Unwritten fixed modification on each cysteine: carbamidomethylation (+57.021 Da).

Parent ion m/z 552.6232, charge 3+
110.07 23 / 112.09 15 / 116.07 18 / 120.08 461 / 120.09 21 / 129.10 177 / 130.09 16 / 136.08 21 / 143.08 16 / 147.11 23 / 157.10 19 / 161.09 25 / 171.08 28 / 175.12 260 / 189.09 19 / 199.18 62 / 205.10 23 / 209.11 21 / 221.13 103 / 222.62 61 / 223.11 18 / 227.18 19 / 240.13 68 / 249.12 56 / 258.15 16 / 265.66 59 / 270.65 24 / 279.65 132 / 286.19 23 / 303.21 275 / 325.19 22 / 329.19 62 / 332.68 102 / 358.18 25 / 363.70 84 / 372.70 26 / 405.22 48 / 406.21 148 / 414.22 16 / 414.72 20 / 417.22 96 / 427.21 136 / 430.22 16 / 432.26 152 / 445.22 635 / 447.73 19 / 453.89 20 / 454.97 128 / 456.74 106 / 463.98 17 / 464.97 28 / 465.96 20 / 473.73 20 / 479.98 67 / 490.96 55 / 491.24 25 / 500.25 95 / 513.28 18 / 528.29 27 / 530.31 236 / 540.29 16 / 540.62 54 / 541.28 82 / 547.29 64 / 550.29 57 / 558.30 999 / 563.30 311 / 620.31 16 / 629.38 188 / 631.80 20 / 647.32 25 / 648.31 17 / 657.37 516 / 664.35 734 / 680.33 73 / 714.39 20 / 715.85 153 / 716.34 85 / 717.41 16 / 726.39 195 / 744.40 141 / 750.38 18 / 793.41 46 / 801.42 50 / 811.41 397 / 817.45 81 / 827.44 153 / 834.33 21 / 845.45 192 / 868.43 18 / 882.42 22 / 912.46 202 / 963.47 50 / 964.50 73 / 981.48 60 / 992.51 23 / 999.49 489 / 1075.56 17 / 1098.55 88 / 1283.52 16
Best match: RSNSLVSTFTMEKR
Confidence: 99%
Not ruled out: -
PTMs: none | Molecular formula: C69H118N22O23S | Precursor error: +1.0 ppm | Organism: Homo sapiens
Assignments:
175.12	y1
303.21	y2
432.26	y3
563.30	y4
664.35	y5
332.68	y5++
811.41	y6
406.21	y6++
912.46	y7
456.74	y7++
999.49	y8
500.25	y8++
1098.55	y9
750.38	y13++
358.18	b3
445.22	b4
223.11	b4++
558.30	b5
279.65	b5++
657.37	b6
329.19	b6++
744.40	b7
372.70	b7++
845.45	b8
992.51	b9
547.29	b10++
286.19	y2-NH3
647.32	y5-NH3
793.41	y6-H2O
447.73	y7-H2O++
981.48	y8-H2O
491.24	y8-H2O++
427.21	b4-H2O
540.29	b5-H2O
270.65	b5-H2O++
726.39	b7-H2O
363.70	b7-H2O++
827.44	b8-H2O
414.22	b8-H2O++
1075.56	b10-H2O
417.22	a4
530.31	a5
629.38	a6
817.45	a8
161.09	internal ST-CO
171.08	internal ST-H2O
189.09	internal ST
221.13	internal TF-CO
240.13	internal EK-H2O
249.12	internal TF
258.15	internal EK
112.09	immonium R-NH3
120.08	immonium F

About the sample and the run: Source species: Homo sapiens. Fragmentation = HCD.